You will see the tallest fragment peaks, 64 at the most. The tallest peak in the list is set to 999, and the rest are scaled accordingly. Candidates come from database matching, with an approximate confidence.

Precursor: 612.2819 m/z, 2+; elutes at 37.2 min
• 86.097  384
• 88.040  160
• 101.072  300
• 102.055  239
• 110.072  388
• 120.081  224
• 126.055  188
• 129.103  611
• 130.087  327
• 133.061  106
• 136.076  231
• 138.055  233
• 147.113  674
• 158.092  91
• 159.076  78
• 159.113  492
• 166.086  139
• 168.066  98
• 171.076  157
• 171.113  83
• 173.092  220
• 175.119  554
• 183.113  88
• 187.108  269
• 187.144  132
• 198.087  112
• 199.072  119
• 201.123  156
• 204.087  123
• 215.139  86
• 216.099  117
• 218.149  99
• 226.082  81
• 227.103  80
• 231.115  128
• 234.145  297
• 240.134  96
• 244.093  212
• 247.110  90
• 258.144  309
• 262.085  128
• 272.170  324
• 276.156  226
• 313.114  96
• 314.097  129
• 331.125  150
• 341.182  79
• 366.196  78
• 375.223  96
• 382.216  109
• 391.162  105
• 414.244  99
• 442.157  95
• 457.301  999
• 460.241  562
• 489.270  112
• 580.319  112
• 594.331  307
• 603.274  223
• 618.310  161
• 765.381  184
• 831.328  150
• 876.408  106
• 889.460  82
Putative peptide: QSDQFENVEK
How sure: 99%
Modifications: none | Share of listed intensity explained: 38% | Backbone bonds with an ion: 8 of 9 | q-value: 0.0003 | Neutral mass: 1222.549 Da | Residues the ladder does not order: Q1-S2
Peaks accounted for:
- 147.113: y1
- 276.156: y2
- 375.223: y3
- 489.270: y4
- 618.310: y5
- 765.381: y6
- 216.099: b2
- 331.125: b3
- 129.103: y1-H2O
- 130.087: y1-NH3
- 258.144: y2-H2O
- 876.408: y7-NH3
- 198.087: b2-H2O
- 199.072: b2-NH3
- 313.114: b3-H2O
- 314.097: b3-NH3
- 442.157: b4-NH3
- 831.328: b7-H2O
- 101.072: a1
- 603.274: parent-H2O++
- 391.162: internal-DQF
- 88.040: D immonium
- 102.055: E immonium
- 120.081: F immonium

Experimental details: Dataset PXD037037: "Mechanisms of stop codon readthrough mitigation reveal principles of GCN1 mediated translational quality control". The study covers Caenorhabditis elegans and Homo sapiens. Proteins were proteolysed with trypsin. The measurements used Q Exactive HF as the mass spectrometer and HCD for fragmentation.